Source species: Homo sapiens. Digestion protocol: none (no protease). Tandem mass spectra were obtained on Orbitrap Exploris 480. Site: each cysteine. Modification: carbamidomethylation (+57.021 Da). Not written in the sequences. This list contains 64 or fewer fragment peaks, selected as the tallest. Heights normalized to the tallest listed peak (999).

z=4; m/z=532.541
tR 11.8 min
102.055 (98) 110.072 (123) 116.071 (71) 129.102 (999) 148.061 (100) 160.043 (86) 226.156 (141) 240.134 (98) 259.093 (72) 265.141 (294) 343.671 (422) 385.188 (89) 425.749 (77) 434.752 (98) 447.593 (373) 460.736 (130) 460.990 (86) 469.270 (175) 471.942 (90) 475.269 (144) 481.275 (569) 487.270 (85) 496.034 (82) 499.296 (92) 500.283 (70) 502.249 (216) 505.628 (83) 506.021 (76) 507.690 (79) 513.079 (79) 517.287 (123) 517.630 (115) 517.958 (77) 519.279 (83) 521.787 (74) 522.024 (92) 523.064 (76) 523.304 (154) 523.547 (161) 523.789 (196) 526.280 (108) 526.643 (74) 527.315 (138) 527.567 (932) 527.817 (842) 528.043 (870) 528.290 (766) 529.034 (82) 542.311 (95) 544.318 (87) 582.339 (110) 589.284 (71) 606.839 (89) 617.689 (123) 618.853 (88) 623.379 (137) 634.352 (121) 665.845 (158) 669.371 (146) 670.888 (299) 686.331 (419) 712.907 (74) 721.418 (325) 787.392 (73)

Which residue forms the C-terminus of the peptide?
E (glutamate).

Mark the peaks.
148.061 -> y1 | 502.249 -> y4 | 589.284 -> y5 | 686.331 -> y6 | 343.671 -> y6 2+ | 787.392 -> y7 | 665.845 -> y12 2+ | 582.339 -> b6 | 669.371 -> b7 | 434.752 -> b9 2+ | 542.311 -> b11 2+ | 606.839 -> b12 2+ | 670.888 -> b13 2+ | 447.593 -> b13 3+ | 721.418 -> b14 2+ | 481.275 -> b14 3+ | 617.689 -> b18 3+ | 259.093 -> y2-H2O | 385.188 -> y7-H2O 2+ | 425.749 -> b9-H2O 2+ | 469.270 -> b10-H2O 2+ | 712.907 -> b14-NH3 2+ | 129.102 -> a2 | 528.043 -> precursor-H2O 4+ | 528.290 -> precursor-NH3 4+ | 226.156 -> PK internal | 102.055 -> imm(E)

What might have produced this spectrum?
VGRPTASKASKEKTPSPKEE - secure

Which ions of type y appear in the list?
y1, y4, y5, y6, y7 and y12.

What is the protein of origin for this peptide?
Nuclear ubiquitous casein and cyclin-dependent kinase substrate 1 (NUCKS1, Q9H1E3), residues 189 to 208.

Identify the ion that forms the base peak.
m/z 129.102 is a2: the first 2 residues (VG), charge 1+, minus CO.